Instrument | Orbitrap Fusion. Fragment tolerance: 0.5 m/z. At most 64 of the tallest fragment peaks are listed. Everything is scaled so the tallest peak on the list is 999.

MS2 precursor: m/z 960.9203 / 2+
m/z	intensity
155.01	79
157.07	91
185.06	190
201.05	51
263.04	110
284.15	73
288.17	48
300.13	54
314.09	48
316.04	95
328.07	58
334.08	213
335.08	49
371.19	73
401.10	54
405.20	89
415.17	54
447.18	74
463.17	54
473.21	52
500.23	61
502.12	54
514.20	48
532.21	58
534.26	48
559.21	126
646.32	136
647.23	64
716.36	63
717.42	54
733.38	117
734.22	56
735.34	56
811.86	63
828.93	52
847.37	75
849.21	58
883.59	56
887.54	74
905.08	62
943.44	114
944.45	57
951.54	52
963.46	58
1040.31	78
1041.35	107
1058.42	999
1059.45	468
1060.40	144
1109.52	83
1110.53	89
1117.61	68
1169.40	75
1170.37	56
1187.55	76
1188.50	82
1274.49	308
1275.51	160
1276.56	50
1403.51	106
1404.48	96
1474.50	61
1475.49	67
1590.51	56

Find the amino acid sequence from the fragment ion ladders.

The precursor at m/z 960.9203 with charge 2+ has a neutral mass of 1919.826 Da.

We read the y series from the C-terminus, starting from water plus a proton (19.018):
y 155.01: +135.99 = an unassigned stretch
y 284.15: +129.14 = E
y 415.17: +131.02 = M
y 502.12: +86.95 = S
y 559.21: +57.09 = G
y 646.32: +87.11 = S
y 733.38: +87.06 = S
y 847.37: +113.99 = N
y 1058.42: +211.05 = a gap that could be N + P
y 1187.55: +129.13 = E
y 1274.49: +86.94 = S
y 1403.51: +129.02 = E
y 1474.50: +70.99 = A
Final y -> MH+: 446.33 = an unassigned stretch

In the b series, reading runs from the N-terminus and begins at a proton (1.007):
b2 185.06: +184.05 = a gap that could be A + L/I, or P + S
b4 447.18: +262.12 = a gap that could be D + F, or D + M(+15.99), or M + M, or V + Y
b6 647.23: +200.05 = a gap that could be A + E, or L/I + S, or T + V
b 1188.50: +541.27 = an unassigned stretch

From these steps alone: [gap 184.05][gap 262.12]AESE[gap 211.05]NSSGSME[gap 135.99].

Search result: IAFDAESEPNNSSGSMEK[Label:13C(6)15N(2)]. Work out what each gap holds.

184.05: IA, 184.121 by calculation
262.12: FD, 262.095 by calculation
211.05: PN, 211.096 by calculation
135.99: K[Label:13C(6)15N(2)], 136.109 by calculation
Peptide mass: 1919.830 Da (calculated).

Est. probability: 0.99
Peaks accounted for: 155.01 (y1) | 157.07 (a2) | 185.06 (b2) | 284.15 (y2) | 314.09 (b3-H2O) | 415.17 (y3) | 447.18 (b4) | 500.23 (b5-H2O) | 502.12 (y4) | 559.21 (y5) | 646.32 (y6) | 647.23 (b6) | 733.38 (y7) | 847.37 (y8) | 1041.35 (y10-NH3) | 1058.42 (y10) | 1059.45 (y10 M+1) | 1169.40 (y11-H2O) | 1187.55 (y11) | 1188.50 (b11) | 1274.49 (y12) | 1403.51 (y13) | 1404.48 (y13 M+1) | 1474.50 (y14) | 1475.49 (y14 M+1)